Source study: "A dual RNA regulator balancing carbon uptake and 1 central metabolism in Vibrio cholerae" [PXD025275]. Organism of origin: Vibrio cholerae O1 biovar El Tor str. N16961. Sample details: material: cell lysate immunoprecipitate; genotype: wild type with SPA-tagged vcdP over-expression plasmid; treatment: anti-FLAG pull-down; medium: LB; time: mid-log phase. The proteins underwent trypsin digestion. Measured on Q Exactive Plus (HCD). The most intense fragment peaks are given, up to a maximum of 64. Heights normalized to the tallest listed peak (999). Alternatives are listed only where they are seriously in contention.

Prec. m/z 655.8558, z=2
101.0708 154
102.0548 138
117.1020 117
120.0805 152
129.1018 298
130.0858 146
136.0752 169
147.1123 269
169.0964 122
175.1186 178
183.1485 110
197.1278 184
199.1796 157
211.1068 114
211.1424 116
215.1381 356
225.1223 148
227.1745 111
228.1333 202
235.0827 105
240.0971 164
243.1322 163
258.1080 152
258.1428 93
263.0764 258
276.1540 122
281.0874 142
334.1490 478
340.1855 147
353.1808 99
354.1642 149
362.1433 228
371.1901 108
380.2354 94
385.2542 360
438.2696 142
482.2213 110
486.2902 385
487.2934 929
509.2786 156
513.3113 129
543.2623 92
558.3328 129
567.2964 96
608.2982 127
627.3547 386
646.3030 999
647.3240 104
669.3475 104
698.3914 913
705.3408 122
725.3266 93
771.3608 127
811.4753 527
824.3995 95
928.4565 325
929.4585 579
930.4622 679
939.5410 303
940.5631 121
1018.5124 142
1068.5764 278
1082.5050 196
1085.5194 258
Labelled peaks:
immonium Q: 101.0708
a1: 102.0548
y1: 175.1186
a2: 215.1381
b2-H2O: 225.1223
b2: 243.1322
internal LEQ-H2O: 353.1808
b3-H2O: 354.1642
internal LEQ: 371.1901
y3: 385.2542
b4-H2O: 482.2213
y4: 513.3113
y5: 627.3547
y6: 698.3914
y7: 811.4753
y8: 939.5410
y9: 1068.5764
Possible peptides:
1) ELEQLANQPIR	99%
Modified residues: none | Calculated monoisotopic mass: 1309.6990 Da | Mass error: -1.5 ppm | Share of listed intensity explained: 31% | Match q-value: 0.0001 | Protein: Phospholipid-binding protein MlaC (VC_2517, Q9KP59) | Measured neutral mass: 1309.697 Da | Order not shown by the fragments: E1-L2, P9-I10